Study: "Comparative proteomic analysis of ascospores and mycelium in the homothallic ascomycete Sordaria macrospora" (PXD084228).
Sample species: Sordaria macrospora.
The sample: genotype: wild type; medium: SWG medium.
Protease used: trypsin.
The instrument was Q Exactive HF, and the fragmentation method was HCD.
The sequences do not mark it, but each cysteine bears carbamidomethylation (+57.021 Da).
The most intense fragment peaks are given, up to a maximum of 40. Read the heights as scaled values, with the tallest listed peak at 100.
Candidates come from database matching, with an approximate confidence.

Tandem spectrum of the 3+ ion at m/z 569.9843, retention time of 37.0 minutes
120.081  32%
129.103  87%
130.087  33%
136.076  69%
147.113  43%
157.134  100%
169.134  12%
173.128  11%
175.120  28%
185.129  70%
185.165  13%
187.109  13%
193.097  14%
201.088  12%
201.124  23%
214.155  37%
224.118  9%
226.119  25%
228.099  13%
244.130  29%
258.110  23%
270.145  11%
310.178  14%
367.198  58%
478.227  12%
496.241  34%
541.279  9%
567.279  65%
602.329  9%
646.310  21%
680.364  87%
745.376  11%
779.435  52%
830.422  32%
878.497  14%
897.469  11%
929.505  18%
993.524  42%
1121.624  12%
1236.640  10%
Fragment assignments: a2 (157.134), y1-H2O (129.103), y6 (680.364), b2 (185.129), Imm-Y (136.076), y5 (567.279), y3 (367.198), y7 (779.435), y1 (147.113), y9 (993.524), y4 (496.241), y1-NH3 (130.087), b8 (830.422), DK internal (244.130), AEG internal (258.110), SL internal (201.124), b9 (929.505), y8 (878.497), y2 (310.178), AE internal (201.088), y4-H2O (478.227), y10 (1121.624), SL-CO internal (173.128), y11 (1236.640)
Leading candidate: LASSLDKDVVLAEGYK (prob. 90%)
Monoisotopic mass: 1706.9091 Da | Precursor mass error: +12.9 ppm | Share of listed intensity explained: 78% | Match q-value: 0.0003 | From protein: ANP1 protein (SMACR_05540, A0A8S8ZTX1) | Location: 298-313